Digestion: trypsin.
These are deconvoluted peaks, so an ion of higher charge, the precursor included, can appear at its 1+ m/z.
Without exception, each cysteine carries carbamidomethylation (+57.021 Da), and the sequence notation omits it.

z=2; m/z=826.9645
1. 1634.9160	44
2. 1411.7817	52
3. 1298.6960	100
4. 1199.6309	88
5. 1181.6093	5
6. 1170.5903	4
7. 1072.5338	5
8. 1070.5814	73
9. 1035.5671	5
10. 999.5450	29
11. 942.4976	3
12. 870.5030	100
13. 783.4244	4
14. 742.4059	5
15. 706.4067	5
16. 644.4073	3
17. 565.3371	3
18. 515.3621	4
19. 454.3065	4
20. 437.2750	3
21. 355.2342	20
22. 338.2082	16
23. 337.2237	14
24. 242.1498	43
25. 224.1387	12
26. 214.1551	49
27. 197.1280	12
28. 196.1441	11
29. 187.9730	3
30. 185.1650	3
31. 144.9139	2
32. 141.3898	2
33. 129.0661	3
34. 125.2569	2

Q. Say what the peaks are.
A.
214.16: a2
224.14: b2-H2O
242.15: b2
337.22: b3-H2O
338.21: b3-NH3
355.23: b3
437.28: b4-NH3
454.31: b4
515.36: y4
565.34: b5-H2O
644.41: y5
783.42: b7
870.50: y7
999.55: y8
1070.58: y9
1181.61: y10-H2O
1199.63: y10
1298.70: y11
1411.78: y12

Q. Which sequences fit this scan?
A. QIIVEAEPEEIVRK
Confidence: 99%

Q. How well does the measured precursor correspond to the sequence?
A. The m/z calculates to 826.9645, so the error is 0.0 ppm.

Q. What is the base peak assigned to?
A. You are looking at y7 at m/z 870.5030, which corresponds to the last 7 residues (PEEIVRK), charge 1+.

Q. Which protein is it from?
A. Programmed cell death protein 4 (LOC113492296, A0A7E5VB81, Trichoplusia ni), residues 128 to 141.